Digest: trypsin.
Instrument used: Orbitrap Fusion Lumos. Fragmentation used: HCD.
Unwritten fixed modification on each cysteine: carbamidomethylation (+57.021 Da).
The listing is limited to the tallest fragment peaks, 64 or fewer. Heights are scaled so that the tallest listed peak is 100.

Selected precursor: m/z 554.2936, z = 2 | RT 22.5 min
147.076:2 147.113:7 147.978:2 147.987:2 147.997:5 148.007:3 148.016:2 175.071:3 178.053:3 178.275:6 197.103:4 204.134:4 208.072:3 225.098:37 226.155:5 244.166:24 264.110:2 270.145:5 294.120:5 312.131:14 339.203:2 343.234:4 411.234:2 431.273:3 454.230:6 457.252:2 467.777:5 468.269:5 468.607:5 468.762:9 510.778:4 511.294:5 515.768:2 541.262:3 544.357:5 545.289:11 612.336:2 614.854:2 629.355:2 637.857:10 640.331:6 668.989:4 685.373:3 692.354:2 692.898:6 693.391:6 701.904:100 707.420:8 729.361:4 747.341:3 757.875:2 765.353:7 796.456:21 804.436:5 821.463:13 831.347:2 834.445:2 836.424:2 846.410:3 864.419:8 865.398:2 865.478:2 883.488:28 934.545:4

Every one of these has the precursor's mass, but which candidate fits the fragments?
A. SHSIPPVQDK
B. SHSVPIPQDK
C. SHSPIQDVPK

Option C. Match counts for b and y ions: 6 for A, 6 for B and 10 for C.

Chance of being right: 0.99
Peaks accounted for: 147.11 = y1 | 244.17 = y2 | 343.23 = y3 | 796.46 = y7 | 883.49 = y8 | 510.78 = y9++ | 225.10 = b2 | 312.13 = b3 | 765.35 = b7 | 864.42 = b8 | 226.16 = y2-H2O | 865.48 = y8-H2O | 294.12 = b3-H2O | 747.34 = b7-H2O | 846.41 = b8-H2O | 197.10 = a2 | 836.42 = a8 | 545.29 = prec-H2O++ | 339.20 = int PIQ | 454.23 = int PIQD